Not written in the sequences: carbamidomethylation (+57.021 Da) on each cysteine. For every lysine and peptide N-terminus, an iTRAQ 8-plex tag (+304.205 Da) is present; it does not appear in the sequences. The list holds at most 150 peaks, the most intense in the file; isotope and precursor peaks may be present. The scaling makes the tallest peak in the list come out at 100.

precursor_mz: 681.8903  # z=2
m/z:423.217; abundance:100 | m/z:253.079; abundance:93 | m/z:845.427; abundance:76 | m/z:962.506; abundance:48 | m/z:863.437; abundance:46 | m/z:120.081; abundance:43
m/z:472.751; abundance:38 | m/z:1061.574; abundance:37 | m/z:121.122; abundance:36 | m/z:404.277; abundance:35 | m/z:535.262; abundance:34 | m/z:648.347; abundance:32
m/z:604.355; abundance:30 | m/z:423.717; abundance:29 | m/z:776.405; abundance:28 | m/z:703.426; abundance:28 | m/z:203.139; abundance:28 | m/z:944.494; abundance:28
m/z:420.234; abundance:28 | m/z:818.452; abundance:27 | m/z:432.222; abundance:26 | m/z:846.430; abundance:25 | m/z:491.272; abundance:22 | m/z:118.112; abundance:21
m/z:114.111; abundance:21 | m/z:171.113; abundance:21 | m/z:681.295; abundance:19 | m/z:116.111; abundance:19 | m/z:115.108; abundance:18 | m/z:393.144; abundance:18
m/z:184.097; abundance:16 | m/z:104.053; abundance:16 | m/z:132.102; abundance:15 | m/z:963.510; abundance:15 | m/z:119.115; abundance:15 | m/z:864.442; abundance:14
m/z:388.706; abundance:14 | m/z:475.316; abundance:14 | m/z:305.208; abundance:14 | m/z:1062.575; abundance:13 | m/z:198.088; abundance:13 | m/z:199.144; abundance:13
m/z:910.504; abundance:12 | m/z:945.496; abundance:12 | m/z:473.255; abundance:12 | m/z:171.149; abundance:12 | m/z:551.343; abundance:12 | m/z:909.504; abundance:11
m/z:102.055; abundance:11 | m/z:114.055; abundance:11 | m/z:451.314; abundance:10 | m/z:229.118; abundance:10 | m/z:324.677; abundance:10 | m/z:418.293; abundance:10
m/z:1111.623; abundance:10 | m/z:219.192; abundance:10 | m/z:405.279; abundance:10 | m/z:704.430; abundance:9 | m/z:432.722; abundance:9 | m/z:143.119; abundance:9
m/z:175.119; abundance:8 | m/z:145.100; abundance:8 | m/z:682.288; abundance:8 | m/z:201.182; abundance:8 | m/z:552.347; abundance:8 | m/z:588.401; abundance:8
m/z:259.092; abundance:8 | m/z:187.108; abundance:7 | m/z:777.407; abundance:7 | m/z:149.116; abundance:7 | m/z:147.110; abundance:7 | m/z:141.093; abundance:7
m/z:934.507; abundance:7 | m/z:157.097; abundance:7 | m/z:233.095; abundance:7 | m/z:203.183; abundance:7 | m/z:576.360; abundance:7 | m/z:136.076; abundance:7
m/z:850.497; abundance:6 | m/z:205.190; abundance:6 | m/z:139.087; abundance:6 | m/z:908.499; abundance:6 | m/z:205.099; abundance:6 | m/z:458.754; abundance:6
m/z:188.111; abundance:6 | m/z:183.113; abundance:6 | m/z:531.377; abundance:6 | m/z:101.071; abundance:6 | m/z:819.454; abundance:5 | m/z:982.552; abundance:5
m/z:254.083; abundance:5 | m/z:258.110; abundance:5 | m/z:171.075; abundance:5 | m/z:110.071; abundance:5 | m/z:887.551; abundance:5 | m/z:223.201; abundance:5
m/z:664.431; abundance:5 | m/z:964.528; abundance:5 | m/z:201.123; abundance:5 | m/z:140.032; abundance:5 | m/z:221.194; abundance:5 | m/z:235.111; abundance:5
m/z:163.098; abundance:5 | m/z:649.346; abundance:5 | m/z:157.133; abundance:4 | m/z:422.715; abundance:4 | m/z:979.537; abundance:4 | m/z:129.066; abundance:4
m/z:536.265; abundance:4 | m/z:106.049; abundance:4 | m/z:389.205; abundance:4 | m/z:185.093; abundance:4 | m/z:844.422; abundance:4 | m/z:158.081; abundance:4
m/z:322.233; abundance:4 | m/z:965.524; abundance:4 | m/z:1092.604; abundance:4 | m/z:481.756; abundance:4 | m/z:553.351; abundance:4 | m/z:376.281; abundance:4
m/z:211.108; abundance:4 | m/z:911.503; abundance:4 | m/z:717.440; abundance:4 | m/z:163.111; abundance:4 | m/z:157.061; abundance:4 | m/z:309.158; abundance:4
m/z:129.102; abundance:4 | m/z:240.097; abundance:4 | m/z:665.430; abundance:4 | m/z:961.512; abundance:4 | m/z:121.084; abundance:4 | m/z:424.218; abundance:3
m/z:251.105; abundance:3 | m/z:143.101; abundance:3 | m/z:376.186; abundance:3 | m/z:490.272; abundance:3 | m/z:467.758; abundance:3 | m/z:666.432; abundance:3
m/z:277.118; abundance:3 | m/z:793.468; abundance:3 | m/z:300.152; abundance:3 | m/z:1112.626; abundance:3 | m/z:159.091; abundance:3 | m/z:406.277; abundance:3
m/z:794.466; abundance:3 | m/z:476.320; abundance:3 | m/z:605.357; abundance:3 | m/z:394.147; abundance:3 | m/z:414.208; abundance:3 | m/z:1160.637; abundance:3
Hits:
#1 DDLQSVVVAL: confident
PTMs: only the fixed ones
Calculated monoisotopic mass: 1361.7709 Da
Mass error: -3.6 ppm
Bonds covered: 9 of 9
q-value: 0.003
Source protein: Tetraspanin (C7M84_010171, A0A0P0C4Q7)
Organism: Penaeus vannamei
Precursor neutral mass: 1361.766 Da
Peak identities: 101.071 (immonium Q) | 114.111 (tag reporter) | 115.108 (tag reporter) | 116.111 (tag reporter) | 118.112 (tag reporter) | 119.115 (tag reporter) | 121.122 (tag reporter) | 132.102 (y1) | 203.139 (y2) | 420.234 (b1) | 535.262 (b2) | 536.265 (b2 isotope) | 648.347 (b3) | 649.346 (b3 isotope) | 776.405 (b4) | 777.407 (b4 isotope) | 845.427 (b5-H2O) | 846.430 (b5-H2O isotope) | 863.437 (b5) | 864.442 (b5 isotope) | 934.507 (a6) | 944.494 (b6-H2O) | 945.496 (b6-H2O isotope) | 962.506 (b6) | 963.510 (b6 isotope) | 1061.574 (b7) | 1062.575 (b7 isotope) | 1160.637 (b8)

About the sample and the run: The sample analysed here came from Penaeus vannamei. Sample details: material: hepatopancreas; treatment: white spot syndrome virus infection; time: 12 h post infection. Enzyme: trypsin. The instrument used was Q Exactive HF.